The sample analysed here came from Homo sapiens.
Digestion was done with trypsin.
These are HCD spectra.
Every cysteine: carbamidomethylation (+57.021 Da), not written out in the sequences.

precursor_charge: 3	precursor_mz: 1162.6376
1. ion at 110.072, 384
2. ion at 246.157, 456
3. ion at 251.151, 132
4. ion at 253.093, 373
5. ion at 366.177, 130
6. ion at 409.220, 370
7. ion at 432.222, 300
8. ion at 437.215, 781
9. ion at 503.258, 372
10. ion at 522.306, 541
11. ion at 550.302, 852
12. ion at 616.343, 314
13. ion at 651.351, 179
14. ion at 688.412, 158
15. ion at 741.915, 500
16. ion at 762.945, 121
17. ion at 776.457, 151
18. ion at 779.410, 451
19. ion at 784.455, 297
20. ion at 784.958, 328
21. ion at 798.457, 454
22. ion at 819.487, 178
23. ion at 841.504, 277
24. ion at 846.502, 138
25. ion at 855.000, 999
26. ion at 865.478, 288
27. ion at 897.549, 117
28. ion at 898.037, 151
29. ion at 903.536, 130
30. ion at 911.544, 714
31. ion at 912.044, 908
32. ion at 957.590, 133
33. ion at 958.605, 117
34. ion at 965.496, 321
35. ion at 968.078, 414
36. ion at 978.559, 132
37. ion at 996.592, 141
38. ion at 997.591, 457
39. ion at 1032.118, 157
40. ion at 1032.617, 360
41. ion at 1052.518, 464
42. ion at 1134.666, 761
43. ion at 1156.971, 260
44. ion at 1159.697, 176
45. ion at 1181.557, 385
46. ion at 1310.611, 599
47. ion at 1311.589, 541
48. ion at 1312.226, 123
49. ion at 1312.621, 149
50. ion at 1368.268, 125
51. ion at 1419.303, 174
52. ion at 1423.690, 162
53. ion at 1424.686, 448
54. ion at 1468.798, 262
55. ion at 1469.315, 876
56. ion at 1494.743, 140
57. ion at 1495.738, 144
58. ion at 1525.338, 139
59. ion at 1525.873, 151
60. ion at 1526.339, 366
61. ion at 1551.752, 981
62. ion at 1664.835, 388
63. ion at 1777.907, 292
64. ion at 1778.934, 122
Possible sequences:
#1 ALDHITTLLRPGGHLLLIGALEESWYLAGEAR (99%)
PTMs: none
Chemical formula: C159H253N43O45
Error: +2.3 ppm
Matched intensity: 73%
Backbone bonds with an ion: 22 of 31
Protein's organism: Homo sapiens
Precursor neutral mass: 3484.891 Da
Annotation: Imm-H at 110.07; y2 at 246.16; internal HI at 251.15; internal DH at 253.09; internal LDH at 366.18; a4 at 409.22; y4 at 432.22; b4 at 437.22; y5 at 503.26; a5 at 522.31; b5 at 550.30; y6 at 616.34; b6 at 651.35; b14^2+ at 741.92; y7 at 779.41; b15^2+ at 798.46; b16^2+ at 855.00; b8 at 865.48; b17^2+ at 911.54; b17^2+ iso1 at 912.04; y8 at 965.50; b18^2+ at 968.08; b9 at 978.56; b19^2+ at 996.59; b20^2+ at 1032.12; b20^2+ iso1 at 1032.62; y9 at 1052.52; b10 at 1134.67; precursor-17^3+ at 1156.97; y10 at 1181.56; y11 at 1310.61; y12 at 1423.69; y27^2+ at 1468.80; y13 at 1494.74; y13 iso1 at 1495.74; y28^2+ at 1525.34; y14 at 1551.75; y15 at 1664.84; y16 at 1777.91